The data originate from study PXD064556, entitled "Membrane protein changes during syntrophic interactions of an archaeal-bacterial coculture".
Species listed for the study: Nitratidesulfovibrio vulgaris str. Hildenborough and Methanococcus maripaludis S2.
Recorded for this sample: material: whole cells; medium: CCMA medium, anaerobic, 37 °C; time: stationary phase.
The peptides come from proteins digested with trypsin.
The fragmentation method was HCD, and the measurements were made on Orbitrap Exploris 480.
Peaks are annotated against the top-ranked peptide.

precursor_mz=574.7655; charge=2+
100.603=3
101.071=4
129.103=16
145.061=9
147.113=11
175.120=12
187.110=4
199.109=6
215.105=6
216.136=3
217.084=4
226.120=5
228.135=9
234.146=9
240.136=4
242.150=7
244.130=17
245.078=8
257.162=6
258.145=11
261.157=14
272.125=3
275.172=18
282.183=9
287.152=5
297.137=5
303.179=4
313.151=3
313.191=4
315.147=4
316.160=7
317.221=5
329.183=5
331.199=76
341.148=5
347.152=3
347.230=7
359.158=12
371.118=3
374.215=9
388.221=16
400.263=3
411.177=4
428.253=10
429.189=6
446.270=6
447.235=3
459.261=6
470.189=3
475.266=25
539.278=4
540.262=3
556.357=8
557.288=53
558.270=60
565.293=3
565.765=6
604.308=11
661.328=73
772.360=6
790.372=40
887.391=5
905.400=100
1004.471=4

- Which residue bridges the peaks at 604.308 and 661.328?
  The gap comes to 57.020. The residue that fits is glycine (G), residue mass 57.021.

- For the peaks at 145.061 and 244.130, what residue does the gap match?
  A residue mass of 99.068, that of valine (V), matches the observed gap of 99.069.

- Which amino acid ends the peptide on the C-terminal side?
  Arginine, symbol R.

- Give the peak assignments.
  {"175.120": "y(1)", "303.179": "y(2)", "374.215": "y(3)", "475.266": "y(4)", "604.308": "y(5)", "661.328": "y(6)", "790.372": "y(7)", "905.400": "y(8)", "1004.471": "y(9)", "145.061": "b(2)", "244.130": "b(3)", "359.158": "b(4)", "772.360": "y(7)-H2O", "887.391": "y(8)-H2O", "226.120": "b(3)-H2O", "341.148": "b(4)-H2O", "470.189": "b(5)-H2O", "216.136": "a(3)", "565.765": "p-H2O++", "187.110": "int VD-CO", "215.105": "int VD", "217.084": "int DE-CO", "245.078": "int DE", "272.125": "int GVD", "101.071": "imm. Q"}

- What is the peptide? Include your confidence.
  SGVDEGETAQR
Est. probability: 99%